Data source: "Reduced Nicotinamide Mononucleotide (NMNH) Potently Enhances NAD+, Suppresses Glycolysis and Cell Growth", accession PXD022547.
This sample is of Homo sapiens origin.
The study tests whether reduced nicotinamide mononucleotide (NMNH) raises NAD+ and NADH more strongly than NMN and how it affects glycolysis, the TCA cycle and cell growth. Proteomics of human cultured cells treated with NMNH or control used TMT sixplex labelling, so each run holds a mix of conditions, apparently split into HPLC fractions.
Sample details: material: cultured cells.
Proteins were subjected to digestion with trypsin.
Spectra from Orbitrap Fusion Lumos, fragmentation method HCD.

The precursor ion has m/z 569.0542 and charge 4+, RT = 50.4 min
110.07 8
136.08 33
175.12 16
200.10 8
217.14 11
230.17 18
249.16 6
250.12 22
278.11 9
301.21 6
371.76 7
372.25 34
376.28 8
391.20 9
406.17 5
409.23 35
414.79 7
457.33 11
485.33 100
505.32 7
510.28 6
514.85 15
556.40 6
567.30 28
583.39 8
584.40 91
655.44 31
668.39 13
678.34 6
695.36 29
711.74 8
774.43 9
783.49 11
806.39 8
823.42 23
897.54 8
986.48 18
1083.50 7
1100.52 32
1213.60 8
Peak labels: 175.12 [y1 +R] | 409.23 [y3 +PH] | 510.28 [y4 +T] | 567.30 [y5 +G] | 695.36 [y6 +Q] | 823.42 [y7 +Q] | 986.48 [y8 +Y] | 1100.52 [y9 +N] | 1213.60 [y10 +I] | 301.21 [b1 +[+229.1629]-A] | 372.25 [b2 +A] | 485.33 [b3 +L] | 584.40 [b4 +V] | 655.44 [b5 +A] | 783.49 [b6 +Q] | 897.54 [b7 +N] | 678.34 [y6-NH3] | 806.39 [y7-NH3] | 1083.50 [y9-NH3] | 457.33 [a3] | 556.40 [a4] | 200.10 [internal-AQ] | 250.12 [internal-NY-CO] | 278.11 [internal-NY] | 391.20 [internal-NYI] | 406.17 [internal-QNY] | 110.07 [Imm-H] | 136.08 [Imm-Y] | 230.17 [whole tag]
Shortlist:
1) [+229.1629]-AALVAQNYINYQQGTPHR	secure, 99%
Modified residues: a TMT 6/10/11-plex tag on the N-terminus
Formula: C98[13C]4H158N29[15N]O29
Monoisotopic mass: 2272.1916 Da
Matched intensity: 87%
Bond coverage: 16 of 17
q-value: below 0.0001
Protein: Latexin (LXN, Q9BS40)
Position in protein: 13-30
Species: Homo sapiens
Order taken from the database: P16-H17